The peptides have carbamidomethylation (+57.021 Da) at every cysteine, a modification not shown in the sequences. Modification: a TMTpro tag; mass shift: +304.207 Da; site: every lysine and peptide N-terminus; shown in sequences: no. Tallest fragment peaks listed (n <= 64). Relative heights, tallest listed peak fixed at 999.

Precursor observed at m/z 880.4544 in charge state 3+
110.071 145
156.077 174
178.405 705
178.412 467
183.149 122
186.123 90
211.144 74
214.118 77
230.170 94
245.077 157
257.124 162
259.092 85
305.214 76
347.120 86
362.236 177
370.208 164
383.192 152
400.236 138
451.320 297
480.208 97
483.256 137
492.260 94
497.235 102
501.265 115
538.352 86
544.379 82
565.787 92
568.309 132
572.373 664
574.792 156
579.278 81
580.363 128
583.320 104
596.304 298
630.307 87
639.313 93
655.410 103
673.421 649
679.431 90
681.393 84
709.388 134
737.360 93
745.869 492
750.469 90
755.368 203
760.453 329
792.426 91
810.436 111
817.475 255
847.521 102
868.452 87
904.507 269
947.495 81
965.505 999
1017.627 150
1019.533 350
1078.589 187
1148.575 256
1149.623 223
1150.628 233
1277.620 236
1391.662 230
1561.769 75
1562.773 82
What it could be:
1. GPLTSGSDEENVALPLGDNVLTH (confidence 99%)
Mods: only the fixed ones
Elemental formula: C107[13C]7H184N28[15N]2O41
Theoretical neutral mass: 2638.3411 Da
Matched intensity: 66%
Bond coverage: 19 of 22
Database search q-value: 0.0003
Protein: Cytoplasmic dynein 1 light intermediate chain 2 (DYNC1LI2, O43237)
Taxon: Homo sapiens
Observed mass: 2638.341 Da
Order taken from the database: P2-L3, G17-D18, N19-V20
Identified fragments: 965.505 is y9, 572.373 is b3, 673.421 is b4, 1019.533 is b8, 760.453 is b5, 596.304 is internal PLGDNV, 904.507 is b7, 1148.575 is b9, 817.475 is b6, 1277.620 is b10, 1150.628 is y11 13C, 1391.662 is b11, 1149.623 is y11, 755.368 is y7, 1078.589 is y10, 362.236 is b1, 156.077 is y1, 370.208 is y3, 257.124 is y2, 245.077 is internal DE, 383.192 is internal PLGD, 110.071 is Imm-H, 483.256 is y9^2, 183.149 is internal PL-CO, 583.320 is y5, 655.410 is b4-H2O, 497.235 is internal PLGDN, 737.360 is y7-H2O, 186.123 is internal NV-CO, 868.452 is y8, 347.120 is internal SGSD, 259.092 is internal EE, 1562.773 is b13 13C, 544.379 is a3, 947.495 is y9-H2O, 214.118 is internal NV, 305.214 is intact tag, 1561.769 is b13, 211.144 is internal PL

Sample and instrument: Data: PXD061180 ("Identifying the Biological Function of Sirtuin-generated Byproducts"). This sample is of Homo sapiens origin. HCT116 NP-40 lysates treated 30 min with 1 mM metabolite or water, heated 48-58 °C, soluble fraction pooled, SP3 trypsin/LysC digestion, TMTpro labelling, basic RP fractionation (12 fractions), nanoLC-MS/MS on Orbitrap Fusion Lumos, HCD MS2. Sample details: strain: HCT116; material: cell lysate; extract: soluble fraction after 48-58 °C heat gradient; multiplexed treatments: water control, O-acetyl-ADP-ribose, ADP-ribose, nicotinamide, NAD, AMP (1 mM each). Digestion enzyme: trypsin. The spectra come from Orbitrap Fusion Lumos, and fragmentation was by HCD.